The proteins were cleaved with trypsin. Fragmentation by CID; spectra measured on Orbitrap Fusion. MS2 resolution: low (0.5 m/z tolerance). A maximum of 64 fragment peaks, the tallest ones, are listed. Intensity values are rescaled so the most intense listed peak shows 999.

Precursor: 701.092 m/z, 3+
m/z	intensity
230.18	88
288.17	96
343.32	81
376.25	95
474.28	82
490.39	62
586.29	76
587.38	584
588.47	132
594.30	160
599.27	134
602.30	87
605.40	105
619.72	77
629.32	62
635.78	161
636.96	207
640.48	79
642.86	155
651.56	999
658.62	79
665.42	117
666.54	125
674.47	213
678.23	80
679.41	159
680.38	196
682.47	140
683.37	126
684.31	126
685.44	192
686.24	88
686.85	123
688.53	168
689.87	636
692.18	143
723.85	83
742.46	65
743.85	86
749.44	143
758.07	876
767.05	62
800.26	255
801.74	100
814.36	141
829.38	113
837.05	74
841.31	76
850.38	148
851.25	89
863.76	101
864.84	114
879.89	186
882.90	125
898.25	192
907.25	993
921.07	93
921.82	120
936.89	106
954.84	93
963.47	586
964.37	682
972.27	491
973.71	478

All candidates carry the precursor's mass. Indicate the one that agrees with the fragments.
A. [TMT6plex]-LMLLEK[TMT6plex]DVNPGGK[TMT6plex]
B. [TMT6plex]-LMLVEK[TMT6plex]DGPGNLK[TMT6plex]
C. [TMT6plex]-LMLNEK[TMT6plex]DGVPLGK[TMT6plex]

Select A ([TMT6plex]-LMLLEK[TMT6plex]DVNPGGK[TMT6plex]). b and y ions that find a matching peak: 14 for A, 9 for B and 12 for C.

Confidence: firm, 99%
Peak labels: 343.32: b(1); 376.25: y(1); 474.28: b(2); 490.39: y(3); 587.38: y(4) or b(3); 636.96: y(8)++; 651.56: b(7)++; 682.47: b(4)-H2O; 758.07: y(10)++ or b(9)++; 814.36: y(11)++; 829.38: b(5); 863.76: b(12)++; 879.89: y(12)++